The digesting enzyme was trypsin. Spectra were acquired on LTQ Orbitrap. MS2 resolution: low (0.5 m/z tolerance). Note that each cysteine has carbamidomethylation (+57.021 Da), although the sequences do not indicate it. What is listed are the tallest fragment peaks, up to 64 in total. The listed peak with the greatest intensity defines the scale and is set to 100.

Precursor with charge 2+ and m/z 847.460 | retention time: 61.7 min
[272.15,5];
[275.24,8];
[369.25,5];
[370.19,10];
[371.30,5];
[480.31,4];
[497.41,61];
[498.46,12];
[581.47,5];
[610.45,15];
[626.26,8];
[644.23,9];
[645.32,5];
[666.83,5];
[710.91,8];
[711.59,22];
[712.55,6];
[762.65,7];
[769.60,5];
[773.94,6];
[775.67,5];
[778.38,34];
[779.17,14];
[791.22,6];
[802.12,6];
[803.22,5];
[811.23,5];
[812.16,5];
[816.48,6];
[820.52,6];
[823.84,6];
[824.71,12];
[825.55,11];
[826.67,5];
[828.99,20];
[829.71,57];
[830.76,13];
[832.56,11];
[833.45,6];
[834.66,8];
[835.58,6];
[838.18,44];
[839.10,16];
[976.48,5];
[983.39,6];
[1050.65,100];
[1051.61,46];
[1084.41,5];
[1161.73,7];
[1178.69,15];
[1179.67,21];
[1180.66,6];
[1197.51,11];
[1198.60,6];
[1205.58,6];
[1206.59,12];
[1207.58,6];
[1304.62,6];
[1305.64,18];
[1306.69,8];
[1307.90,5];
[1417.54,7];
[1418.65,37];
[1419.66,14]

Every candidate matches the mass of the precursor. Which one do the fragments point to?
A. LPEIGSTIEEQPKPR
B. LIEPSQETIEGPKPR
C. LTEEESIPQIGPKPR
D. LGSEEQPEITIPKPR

LGSEEQPEITIPKPR, labeled D. Series b and y, matched ions: 7 for A, 5 for B, 6 for C and 14 for D.

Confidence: near certain
Marked peaks: y2 (272.15), y4 (497.41), y5 (610.45), y6 (711.59), y7 (824.71), y9 (1050.65), y10 (1178.69), y13^2 (762.65), y14^2 (791.22), b6 (644.23), b9 (983.39), b10 (1084.41), b11 (1197.51), y4-NH3 (480.31), y10-NH3 (1161.73), b4-H2O (369.25), b4-NH3 (370.19), b6-H2O (626.26), b11-H2O (1179.67), precursor-H2O^2 (838.18), y4 M+1 (498.46), b6 M+1 (645.32), y6 M+1 (712.55), y9 M+1 (1051.61), b11 M+1 (1198.60)